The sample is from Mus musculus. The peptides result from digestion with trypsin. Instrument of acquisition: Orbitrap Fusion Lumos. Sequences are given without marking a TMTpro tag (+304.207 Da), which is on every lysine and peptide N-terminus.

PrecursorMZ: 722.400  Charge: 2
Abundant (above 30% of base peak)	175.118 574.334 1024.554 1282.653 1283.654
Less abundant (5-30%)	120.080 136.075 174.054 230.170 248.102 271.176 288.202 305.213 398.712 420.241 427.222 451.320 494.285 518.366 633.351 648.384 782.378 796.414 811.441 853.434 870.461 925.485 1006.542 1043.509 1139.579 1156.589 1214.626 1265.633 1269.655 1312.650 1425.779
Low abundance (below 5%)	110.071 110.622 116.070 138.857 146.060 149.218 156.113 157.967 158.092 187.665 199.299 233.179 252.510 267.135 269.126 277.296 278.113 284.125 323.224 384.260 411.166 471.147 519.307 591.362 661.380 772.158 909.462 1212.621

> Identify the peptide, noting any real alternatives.
DVNYGW(+3.99)LIR
Match probability: 0.90

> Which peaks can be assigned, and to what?
y1 (175.118), y2 (288.202), y4 (591.362), y5 (648.384), y6 (811.441), y7 (925.485), y8 (1024.554), b1 (420.241), b2 (519.307), b3 (633.351), b4 (796.414), b5 (853.434), b6 (1043.509), b7 (1156.589), y1-NH3 (158.092), y2-NH3 (271.176), y3-NH3 (384.260), y4-NH3 (574.334), int(GW(+3.99)) (248.102), int(NY) (278.113), int(YGW(+3.99)) (411.166), imm(Y) (136.075), intact tag (305.213)

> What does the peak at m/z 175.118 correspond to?
At m/z 175.118 the ion is y1, which denotes the last residue (R), charge 1+.

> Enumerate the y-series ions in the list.
y1, y2, y4, y5, y6, y7 and y8.

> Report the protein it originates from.
Cytochrome b (Mt-Cyb, P00158), residues 72 to 80; it is shared, with other genes numbering 20.